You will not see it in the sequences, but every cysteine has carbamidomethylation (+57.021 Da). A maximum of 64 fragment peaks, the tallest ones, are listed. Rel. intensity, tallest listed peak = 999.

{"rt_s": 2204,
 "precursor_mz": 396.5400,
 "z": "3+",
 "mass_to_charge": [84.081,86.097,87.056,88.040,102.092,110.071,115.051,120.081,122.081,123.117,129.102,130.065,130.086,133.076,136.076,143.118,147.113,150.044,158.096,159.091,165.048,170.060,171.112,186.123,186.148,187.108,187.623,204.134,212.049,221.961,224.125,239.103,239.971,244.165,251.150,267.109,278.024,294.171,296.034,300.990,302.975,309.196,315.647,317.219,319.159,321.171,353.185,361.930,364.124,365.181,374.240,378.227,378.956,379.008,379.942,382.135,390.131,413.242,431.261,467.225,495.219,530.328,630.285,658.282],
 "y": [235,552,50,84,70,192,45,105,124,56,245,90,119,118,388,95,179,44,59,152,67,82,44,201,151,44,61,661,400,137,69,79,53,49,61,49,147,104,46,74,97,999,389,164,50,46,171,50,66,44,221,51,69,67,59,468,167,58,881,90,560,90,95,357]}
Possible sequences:
- DEHLYVGGLGK: very strong, 99%
Modified residues: none
Molecular formula: C53H82N14O17
Monoisotopic mass: 1186.5982 Da
Mass error: -0.1 ppm
Backbone bonds with an ion: 8 of 10
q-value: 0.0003
Protein match: Soluble calcium-activated nucleotidase 1 (Cant1, Q8VCF1)
Protein's organism: Mus musculus
Peak assignments:
84.081 → K-NH3 immonium
86.097 → L/I immonium
87.056 → int. GG-CO
88.040 → a1
110.071 → H immonium
115.051 → int. GG
129.102 → y1-H2O
130.086 → y1-NH3
136.076 → Y immonium
143.118 → int. GL-CO
147.113 → y1
171.112 → int. GL
186.123 → y2-H2O
187.108 → y2-NH3
187.623 → y4++
204.134 → y2
251.150 → int. HL
267.109 → int. EH
317.219 → y3
364.124 → b3-H2O
374.240 → y4
382.135 → b3
431.261 → y5
467.225 → a4
495.219 → b4
530.328 → y6
630.285 → a5
658.282 → b5

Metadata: The material is from Mus musculus. Experimental condition: material: cerebrospinal fluid; extract: ENRICH-iST bead enrichment. Digested with trypsin. Mass spectrometer: Q Exactive.